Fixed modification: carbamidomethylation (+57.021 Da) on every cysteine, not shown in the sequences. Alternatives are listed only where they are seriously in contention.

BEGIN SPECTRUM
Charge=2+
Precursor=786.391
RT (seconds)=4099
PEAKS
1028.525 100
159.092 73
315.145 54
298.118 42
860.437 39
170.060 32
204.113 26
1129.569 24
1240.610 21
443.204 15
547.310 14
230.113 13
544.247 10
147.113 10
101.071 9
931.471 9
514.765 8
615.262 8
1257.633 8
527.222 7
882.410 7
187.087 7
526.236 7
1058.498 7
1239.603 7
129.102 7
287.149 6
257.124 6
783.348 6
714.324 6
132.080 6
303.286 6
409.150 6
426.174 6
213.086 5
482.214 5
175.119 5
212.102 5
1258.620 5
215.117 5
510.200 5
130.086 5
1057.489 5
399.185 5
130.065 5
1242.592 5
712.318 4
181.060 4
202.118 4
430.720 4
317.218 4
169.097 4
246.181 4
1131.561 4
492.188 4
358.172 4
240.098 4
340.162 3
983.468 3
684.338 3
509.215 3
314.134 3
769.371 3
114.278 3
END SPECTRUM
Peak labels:
ion	m/z
y1 +K	147.113
y2 +V	246.181
y3 +A	317.218
y5 +TE	547.310
y8 +PTD	860.437
y8++	430.720
y9 +A	931.471
y10 +P	1028.525
y10++	514.765
y11 +T	1129.569
y12 +Q	1257.633
b2 +WQ	315.145
b3 +Q	443.204
b4 +T	544.247
y1-H2O	129.102
y1-NH3	130.086
y12-NH3	1240.610
y13-H2O++	684.338
b2-NH3	298.118
b3-NH3	426.174
b4-H2O	526.236
b4-NH3	527.222
a2	287.149
internal-PA	169.097
internal-QT-CO	202.118
internal-QT-H2O	212.102
internal-QT	230.113
internal-QQ	257.124
internal-PTD	314.134
internal-QQT-H2O	340.162
internal-QQT	358.172
internal-PTDTEA	615.262
Q immonium	101.071
W immonium	159.092
Putative peptide: WQQTPAPTDTEAVK (near certain, 99%)
Mods: none; Theoretical neutral mass: 1570.7627 Da; Explained intensity: 73%; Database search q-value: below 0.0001; Source protein: Dystonin (DST, Q03001); Precursor neutral mass: 1570.767 Da; Residues whose order the peaks leave open: W1-Q2, P7-D9, T10-E11

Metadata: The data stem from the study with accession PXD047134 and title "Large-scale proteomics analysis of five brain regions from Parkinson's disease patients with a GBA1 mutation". This sample is of Homo sapiens origin. Sample conditions: material: brain tissue; clinical group: control. The peptides come from proteins digested with trypsin. Acquired on Q Exactive HF with HCD.